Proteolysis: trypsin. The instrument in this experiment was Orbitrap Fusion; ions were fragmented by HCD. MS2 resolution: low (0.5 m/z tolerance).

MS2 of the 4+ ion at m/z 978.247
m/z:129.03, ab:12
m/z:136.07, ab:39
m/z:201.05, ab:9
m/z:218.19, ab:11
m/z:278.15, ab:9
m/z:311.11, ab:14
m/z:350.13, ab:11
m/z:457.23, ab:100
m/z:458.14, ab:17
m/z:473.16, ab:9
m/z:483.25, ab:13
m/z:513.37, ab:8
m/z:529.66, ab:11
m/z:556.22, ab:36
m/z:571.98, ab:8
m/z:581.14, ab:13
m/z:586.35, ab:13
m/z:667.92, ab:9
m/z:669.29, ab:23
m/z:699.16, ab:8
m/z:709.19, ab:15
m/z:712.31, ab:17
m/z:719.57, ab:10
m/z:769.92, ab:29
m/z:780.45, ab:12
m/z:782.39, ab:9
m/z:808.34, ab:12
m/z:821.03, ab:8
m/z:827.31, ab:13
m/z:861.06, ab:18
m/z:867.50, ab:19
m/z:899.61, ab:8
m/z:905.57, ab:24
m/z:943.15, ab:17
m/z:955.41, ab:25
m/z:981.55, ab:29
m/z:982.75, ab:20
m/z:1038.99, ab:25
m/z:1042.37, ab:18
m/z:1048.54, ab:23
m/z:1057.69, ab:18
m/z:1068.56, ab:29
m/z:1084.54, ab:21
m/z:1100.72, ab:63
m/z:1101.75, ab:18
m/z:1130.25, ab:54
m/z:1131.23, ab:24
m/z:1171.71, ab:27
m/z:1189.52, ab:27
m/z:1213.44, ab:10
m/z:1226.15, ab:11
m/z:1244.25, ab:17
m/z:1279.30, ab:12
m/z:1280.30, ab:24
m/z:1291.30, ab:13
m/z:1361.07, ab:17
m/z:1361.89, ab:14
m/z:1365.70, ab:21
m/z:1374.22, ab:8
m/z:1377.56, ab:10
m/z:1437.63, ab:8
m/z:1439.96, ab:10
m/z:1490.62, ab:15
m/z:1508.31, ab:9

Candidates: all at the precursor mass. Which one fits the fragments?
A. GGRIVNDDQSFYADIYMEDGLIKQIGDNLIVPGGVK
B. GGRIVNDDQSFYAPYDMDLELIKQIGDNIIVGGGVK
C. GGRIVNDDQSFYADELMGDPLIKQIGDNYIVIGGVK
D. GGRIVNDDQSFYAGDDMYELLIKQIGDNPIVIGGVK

A (GGRIVNDDQSFYADIYMEDGLIKQIGDNLIVPGGVK).

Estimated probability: 99%
Ions assigned: 457.23 y(5)+, 556.22 y(6)+, 669.29 y(7)+, 782.39 y(8)+, 1068.56 y(11)+, 719.57 y(14)++, 861.06 y(17)++, 1048.54 y(20)++, 1130.25 y(21)++, 1244.25 y(23)++, 1361.07 y(25)++, 483.25 b(5)+, 712.31 b(7)+, 827.31 b(8)+, 955.41 b(9)+, 1042.37 b(10)+, 1189.52 b(11)+, 769.92 b(14)++, 129.03 y(1)-H2O+, 1171.71 b(21)-H2O++, 136.07 imm(Y), 458.14 y(5)+ M+1